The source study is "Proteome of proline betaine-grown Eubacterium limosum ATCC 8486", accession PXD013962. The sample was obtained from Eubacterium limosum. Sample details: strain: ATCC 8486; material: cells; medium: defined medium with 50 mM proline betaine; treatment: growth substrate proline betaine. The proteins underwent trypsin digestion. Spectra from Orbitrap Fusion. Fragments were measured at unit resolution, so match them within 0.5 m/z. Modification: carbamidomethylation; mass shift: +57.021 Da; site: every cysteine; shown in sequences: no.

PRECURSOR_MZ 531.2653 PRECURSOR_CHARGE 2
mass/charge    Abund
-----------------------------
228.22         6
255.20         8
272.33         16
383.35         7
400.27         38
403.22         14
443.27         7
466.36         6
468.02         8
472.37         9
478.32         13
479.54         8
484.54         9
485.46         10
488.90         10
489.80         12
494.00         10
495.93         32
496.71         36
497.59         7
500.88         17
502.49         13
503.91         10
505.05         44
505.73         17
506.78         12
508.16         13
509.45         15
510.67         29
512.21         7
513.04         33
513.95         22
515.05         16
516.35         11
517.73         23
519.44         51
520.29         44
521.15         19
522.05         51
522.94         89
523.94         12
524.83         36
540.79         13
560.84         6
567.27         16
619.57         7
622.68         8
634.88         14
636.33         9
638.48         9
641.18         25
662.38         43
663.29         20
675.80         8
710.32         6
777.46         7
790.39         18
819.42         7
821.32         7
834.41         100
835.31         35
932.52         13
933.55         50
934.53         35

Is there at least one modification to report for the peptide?
No reportable modification.

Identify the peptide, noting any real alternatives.
KVGDCVMPR
Certainty: almost certain

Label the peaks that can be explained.
mz,ion
272.33,y2
403.22,y3
662.38,y5
777.46,y6
834.41,y7
933.55,y8
228.22,b2
400.27,b4
790.39,b7
255.20,y2-NH3
383.35,b4-NH3
522.05,precursor-H2O 2+
663.29,y5 isotope
835.31,y7 isotope
934.53,y8 isotope

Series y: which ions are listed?
y2, y3, y5, y6, y7 and y8.

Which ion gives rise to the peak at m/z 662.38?
The peak at m/z 662.38 is the ion y5, which here means the last 5 residues (CVMPR), charge 1+.

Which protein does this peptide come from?
MOSC domain-containing protein (PTZ04_00465, A0ABT5UJS3), residues 114 to 122 (other genes whose proteins hold it: 2).

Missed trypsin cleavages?
Missed after K1; count 1.